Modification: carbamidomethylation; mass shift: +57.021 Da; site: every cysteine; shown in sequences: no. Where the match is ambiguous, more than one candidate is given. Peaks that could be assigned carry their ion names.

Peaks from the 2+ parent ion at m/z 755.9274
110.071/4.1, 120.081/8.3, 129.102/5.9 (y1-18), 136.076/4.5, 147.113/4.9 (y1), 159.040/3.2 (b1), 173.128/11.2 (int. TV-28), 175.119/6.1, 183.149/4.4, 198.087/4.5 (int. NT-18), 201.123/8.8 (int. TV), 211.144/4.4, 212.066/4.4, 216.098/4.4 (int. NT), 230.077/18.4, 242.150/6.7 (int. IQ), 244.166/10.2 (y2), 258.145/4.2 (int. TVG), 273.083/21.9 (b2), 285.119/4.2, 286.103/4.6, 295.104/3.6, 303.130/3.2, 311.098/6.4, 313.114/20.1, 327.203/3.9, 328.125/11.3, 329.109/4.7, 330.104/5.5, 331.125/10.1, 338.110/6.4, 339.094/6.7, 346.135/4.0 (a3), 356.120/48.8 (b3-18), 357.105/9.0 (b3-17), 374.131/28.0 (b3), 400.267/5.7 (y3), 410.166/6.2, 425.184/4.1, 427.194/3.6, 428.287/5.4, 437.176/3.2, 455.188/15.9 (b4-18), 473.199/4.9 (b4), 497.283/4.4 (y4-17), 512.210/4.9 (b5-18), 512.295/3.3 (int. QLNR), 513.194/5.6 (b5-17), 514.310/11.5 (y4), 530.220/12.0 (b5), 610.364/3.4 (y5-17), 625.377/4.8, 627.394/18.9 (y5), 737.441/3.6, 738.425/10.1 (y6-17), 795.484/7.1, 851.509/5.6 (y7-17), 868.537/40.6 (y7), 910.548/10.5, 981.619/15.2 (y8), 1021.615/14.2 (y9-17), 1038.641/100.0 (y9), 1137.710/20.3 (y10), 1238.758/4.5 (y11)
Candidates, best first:
- [+43.0058]-N[+0.9840]NTVGLIQLNRPK (0.70)
- [+43.0058]-NN[+0.9840]TVGLIQLNRPK (0.25)
Taxon: Homo sapiens

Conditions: The analysed material came from Homo sapiens. Sample details: clinical group: histologically normal; time: adult; material: CD4+ T cells; extract: basic reversed-phase peptide fractionation; method: basic reversed-phase fractionation, LTQ Orbitrap Velos; fraction: 24. Digestion of the proteins employed trypsin. Fragmentation type: HCD.